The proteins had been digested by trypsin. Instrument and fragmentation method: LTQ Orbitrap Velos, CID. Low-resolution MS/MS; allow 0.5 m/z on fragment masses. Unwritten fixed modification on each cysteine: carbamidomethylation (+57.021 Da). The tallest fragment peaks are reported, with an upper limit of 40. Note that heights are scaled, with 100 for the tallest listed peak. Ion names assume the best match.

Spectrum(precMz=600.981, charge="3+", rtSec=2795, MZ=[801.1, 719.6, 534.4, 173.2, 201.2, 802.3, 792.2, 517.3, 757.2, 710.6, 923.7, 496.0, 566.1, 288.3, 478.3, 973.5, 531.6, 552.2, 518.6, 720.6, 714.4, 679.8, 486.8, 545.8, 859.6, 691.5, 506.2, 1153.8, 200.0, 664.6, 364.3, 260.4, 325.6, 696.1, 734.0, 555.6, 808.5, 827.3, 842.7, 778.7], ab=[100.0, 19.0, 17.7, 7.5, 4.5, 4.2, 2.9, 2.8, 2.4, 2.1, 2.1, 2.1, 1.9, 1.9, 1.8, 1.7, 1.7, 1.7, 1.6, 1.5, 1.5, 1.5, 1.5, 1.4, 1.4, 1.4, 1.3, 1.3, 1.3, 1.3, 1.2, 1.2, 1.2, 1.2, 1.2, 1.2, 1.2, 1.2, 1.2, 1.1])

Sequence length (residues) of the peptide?
Residue count: 15.

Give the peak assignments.
y_13²⁺ at 801.1 | y_12²⁺ at 719.6 | y_13³⁺ at 534.4 | a_2 at 173.2 | b_2 at 201.2 | y_4-H2O at 517.3 | y_12-H2O²⁺ at 710.6 | y_8²⁺ at 496.0

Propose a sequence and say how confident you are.
- SIYGSRFPDENFKLK - 99%

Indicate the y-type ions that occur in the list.
y8, y12 and y13.